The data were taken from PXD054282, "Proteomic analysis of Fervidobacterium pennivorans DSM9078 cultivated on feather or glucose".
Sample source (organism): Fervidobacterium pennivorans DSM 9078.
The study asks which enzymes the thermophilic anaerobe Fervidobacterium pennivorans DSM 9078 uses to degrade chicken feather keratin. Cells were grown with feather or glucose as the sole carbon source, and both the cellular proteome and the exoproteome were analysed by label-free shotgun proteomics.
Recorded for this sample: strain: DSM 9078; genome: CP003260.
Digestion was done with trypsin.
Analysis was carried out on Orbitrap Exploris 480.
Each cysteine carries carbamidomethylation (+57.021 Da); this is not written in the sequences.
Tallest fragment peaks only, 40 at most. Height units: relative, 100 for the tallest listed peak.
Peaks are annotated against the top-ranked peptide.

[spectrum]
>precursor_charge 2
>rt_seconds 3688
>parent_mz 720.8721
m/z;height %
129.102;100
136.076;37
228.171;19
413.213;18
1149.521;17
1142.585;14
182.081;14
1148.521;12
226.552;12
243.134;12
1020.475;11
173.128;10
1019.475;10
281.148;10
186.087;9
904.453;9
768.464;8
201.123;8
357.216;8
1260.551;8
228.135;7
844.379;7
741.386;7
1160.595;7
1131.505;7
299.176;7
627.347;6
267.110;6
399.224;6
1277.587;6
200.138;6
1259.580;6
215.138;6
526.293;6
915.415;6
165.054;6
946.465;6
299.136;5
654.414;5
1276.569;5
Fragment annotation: immonium Y (136.076) | y1 (182.081) | int GAG (186.087) | b2 (228.171) | y2 (281.148) | b10 (946.465) | b12-H2O (1142.585) | b12 (1160.595)
Sequence: VKAPYDGAGSLTVY
Probability: 90%
Not ruled out: none found
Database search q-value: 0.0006; From protein: Uncharacterized protein (Ferpe_1343, H9UD27); Protein positions: 299-312; Peptide ends: one end was not made by the enzyme; Residues the ladder does not order: V1-K2, A3-S10, L11-T12